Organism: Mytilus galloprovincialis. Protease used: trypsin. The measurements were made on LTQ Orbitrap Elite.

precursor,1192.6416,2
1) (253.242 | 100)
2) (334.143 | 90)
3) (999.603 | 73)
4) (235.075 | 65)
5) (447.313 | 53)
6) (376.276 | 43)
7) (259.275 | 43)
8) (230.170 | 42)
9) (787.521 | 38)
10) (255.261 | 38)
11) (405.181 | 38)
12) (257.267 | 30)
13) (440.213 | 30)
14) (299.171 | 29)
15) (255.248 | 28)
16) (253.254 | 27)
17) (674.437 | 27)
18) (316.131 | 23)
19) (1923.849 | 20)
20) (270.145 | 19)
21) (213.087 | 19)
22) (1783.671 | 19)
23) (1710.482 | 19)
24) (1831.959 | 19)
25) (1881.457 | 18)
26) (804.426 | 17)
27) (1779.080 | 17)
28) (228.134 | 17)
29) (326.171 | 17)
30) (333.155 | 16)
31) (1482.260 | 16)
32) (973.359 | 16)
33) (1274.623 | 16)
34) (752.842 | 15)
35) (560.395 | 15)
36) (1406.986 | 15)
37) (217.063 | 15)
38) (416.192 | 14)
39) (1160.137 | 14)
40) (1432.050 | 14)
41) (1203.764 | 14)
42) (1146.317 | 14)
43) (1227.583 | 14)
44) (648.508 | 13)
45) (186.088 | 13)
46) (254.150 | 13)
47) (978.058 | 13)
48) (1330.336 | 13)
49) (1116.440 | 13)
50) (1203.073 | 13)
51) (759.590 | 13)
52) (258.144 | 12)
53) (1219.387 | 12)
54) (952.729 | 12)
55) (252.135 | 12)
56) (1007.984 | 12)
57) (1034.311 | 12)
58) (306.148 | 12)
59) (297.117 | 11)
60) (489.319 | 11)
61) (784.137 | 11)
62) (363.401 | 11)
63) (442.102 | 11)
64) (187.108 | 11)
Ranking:
* M(ox)SVAINAFTVTAYPDINIAK(tmt) 90%
Modifications: oxidation on M1 and a TMT 6/10/11-plex tag on K20
Monoisotopic mass: 2383.2660 Da
Precursor error: +1.1 ppm
Explained intensity: 44%
Bond coverage: 9 of 19
Species: Mytilus galloprovincialis
Observed mass: 2383.269 Da
Interpreted peaks: 217.063 is b2-H2O | 230.170 is intact tag | 235.075 is b2 | 258.144 is internal SVA | 270.145 is b3-CH4SO | 299.171 is internal AIN | 306.148 is a3 | 316.131 is b3-H2O | 326.171 is internal PDI | 333.155 is internal NAF | 334.143 is b3 | 376.276 is y1 | 405.181 is b4 | 440.213 is internal PDIN | 447.313 is y2 | 560.395 is y3 | 674.437 is y4 | 787.521 is y5 | 999.603 is y7